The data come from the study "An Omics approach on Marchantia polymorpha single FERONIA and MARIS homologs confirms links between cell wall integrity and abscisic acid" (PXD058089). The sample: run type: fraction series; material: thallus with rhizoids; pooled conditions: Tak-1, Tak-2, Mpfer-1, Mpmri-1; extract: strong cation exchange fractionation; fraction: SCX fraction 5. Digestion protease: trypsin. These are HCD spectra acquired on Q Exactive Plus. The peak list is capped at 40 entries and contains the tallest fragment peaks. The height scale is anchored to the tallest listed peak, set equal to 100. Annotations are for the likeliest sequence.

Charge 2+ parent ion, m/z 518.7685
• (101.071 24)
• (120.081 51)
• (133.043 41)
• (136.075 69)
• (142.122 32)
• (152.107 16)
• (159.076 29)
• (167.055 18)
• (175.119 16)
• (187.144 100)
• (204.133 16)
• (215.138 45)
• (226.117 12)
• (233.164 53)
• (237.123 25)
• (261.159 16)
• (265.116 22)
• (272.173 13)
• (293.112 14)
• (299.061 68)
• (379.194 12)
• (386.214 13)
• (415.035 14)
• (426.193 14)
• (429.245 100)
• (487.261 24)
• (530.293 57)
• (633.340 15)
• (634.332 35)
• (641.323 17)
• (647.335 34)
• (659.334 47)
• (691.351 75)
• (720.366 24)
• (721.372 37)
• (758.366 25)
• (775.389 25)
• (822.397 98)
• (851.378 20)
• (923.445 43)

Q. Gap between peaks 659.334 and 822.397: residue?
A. Observed difference: 163.063. Matching residue: tyrosine (Y). Residue mass: 163.063.

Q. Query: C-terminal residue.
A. K, that is, lysine.

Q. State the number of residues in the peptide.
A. A total of 9 residues.

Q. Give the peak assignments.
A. {"204.13": "y2", "429.25": "y4", "530.29": "y5", "659.33": "y6", "822.40": "y7", "923.45": "y8", "215.14": "b2", "641.32": "y6-18", "187.14": "a2", "226.12": "int PQ", "237.12": "int TY-28", "265.12": "int TY", "293.11": "int YE", "101.07": "imm Q", "136.08": "imm Y"}

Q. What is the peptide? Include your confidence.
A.
1. LTYETPQGK	high, 99%

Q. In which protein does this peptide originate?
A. Amine oxidase domain-containing protein (AXG93_3040s1110, A0A176W104), residues 342 to 350; the same sequence is also encoded elsewhere (other genes: 1).

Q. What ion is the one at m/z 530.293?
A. The ion at m/z 530.293 is y5, corresponding to the last 5 residues (TPQGK), charge 1+.

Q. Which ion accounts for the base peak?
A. m/z 187.144 = a2; the first 2 residues (LT), charge 1+, minus CO.

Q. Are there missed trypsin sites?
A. None present.